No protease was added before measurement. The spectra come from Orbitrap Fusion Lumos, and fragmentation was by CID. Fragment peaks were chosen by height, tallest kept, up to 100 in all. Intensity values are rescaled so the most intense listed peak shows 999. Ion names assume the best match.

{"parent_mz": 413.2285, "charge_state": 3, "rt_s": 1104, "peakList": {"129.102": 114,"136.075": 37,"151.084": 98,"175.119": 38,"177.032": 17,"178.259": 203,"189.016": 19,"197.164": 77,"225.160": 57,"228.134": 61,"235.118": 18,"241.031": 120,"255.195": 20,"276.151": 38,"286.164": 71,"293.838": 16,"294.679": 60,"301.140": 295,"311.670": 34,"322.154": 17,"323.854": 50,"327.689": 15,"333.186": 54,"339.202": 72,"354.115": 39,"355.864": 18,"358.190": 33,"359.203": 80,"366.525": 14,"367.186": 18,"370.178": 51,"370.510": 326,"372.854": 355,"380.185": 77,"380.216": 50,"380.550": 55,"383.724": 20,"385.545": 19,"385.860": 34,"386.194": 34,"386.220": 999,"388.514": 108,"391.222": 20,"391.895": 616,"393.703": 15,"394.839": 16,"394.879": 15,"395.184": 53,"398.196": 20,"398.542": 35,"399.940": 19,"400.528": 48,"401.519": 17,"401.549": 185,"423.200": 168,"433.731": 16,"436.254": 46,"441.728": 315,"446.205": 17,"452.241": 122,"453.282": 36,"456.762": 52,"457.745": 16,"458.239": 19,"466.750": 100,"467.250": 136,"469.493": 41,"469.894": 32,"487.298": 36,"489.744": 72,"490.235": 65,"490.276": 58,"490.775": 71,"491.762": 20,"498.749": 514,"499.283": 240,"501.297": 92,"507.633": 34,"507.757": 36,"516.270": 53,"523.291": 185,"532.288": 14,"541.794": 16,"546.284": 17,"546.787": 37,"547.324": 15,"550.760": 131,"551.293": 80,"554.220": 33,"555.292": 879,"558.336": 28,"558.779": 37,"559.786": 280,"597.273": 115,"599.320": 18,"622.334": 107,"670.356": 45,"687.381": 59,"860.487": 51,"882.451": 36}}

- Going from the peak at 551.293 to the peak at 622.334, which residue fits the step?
  Delta = 71.041; match: alanine (A) (residue mass 71.037).

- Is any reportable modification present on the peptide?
  Yes, record oxidation on M9.

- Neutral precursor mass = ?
  1236.664 Da. Working: subtract the proton mass 1.00728 from the m/z, then multiply by 3.

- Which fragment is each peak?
  175.12 (y1 +R); 322.15 (y2 +M[Oxidation]); 423.20 (y3 +T); 551.29 (y4 +K); 276.15 (y4^2); 622.33 (y5 +A); 311.67 (y5^2); 882.45 (y7 +PY); 441.73 (y7^2); 498.75 (y8^2 +N); 555.29 (y9^2 +L); 453.28 (b4); 687.38 (b6 +YA); 532.29 (b9^2 +KTM[Oxidation]); 359.20 (y3-64); 487.30 (y4-64); 558.34 (y5-64); 466.75 (y8-64^2); 489.74 (y8-18^2); 490.24 (y8-17^2); 523.29 (y9-64^2); 546.28 (y9-18^2); 225.16 (b2-17); 339.20 (b3-17); 436.25 (b4-17); 599.32 (b5-17); 670.36 (b6-17); 391.90 (p-64^3); 446.21 (NPYA internal); 136.08 (imm Y)

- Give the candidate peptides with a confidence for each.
  KLNPYAKTM[Oxidation]R (99%)

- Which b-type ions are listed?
  b4, b6 and b9.

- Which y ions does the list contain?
  y1, y2, y3, y4, y5, y7, y8 and y9.

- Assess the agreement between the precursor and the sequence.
  Expected m/z 413.2289; deviation -1.0 ppm.